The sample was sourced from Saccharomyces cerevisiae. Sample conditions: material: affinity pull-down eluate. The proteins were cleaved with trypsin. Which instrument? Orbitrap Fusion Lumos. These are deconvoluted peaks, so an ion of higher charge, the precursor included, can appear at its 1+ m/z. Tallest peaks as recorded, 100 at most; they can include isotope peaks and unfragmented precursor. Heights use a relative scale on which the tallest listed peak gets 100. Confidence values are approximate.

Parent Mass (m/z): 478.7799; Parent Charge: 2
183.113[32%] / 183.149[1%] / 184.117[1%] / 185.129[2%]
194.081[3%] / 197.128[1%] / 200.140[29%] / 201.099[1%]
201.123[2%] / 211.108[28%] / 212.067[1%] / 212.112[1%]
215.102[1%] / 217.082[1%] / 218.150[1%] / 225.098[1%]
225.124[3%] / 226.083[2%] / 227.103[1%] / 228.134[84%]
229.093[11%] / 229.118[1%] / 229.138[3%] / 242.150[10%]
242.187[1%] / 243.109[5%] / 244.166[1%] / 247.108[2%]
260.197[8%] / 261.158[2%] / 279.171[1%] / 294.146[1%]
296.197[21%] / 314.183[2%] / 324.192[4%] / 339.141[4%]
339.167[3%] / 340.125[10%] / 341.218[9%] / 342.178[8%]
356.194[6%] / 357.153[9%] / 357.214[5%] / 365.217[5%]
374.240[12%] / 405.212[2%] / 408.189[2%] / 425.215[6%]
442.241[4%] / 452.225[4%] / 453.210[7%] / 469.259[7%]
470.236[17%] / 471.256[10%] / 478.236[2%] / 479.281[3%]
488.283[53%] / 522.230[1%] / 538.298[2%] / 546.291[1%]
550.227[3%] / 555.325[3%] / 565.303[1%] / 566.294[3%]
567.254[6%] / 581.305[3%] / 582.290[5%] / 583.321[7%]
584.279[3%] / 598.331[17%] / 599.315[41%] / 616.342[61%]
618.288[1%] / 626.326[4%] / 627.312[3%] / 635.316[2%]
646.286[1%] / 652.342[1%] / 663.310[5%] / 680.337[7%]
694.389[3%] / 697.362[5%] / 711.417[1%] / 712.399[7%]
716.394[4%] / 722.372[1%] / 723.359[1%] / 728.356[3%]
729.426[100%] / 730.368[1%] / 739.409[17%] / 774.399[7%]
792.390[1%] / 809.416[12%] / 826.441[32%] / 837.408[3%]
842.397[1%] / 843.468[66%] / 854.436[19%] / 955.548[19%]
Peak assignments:
260.197	y2 +IK
374.240	y3 +N
488.283	y4 +N
616.342	y5 +Q
729.426	y6 +I
365.217	y6^2+
843.468	y7 +N
228.134	b2 +LN
341.218	b3 +I
583.321	b5 +QN
697.362	b6 +N
242.187	y2-H2O
357.214	y3-NH3
471.256	y4-NH3
599.315	y5-NH3
712.399	y6-NH3
826.441	y7-NH3
211.108	b2-NH3
324.192	b3-NH3
566.294	b5-NH3
680.337	b6-NH3
200.140	a2
555.325	a5
201.099	internal-NN-CO
229.093	internal-NN
242.150	internal-IQ
243.109	internal-QN
342.178	internal-NNI
356.194	internal-NIQ
357.153	internal-QNN
470.236	internal-NIQN
212.112	b2-NH3 isotope
229.138	b2 isotope
Match: LNIQNNIK (prob. 99%)
Elemental formula: C41H73N13O13 | Precursor mass error: +0.2 ppm | Cleavages seen: 6 of 7 | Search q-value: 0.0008 | From protein: Nucleoporin NUP159 (NUP159, P40477) | Location: 1270-1277 | Organism: Saccharomyces cerevisiae | Precursor neutral mass: 955.545 Da | Peptide ends: one end was not made by the enzyme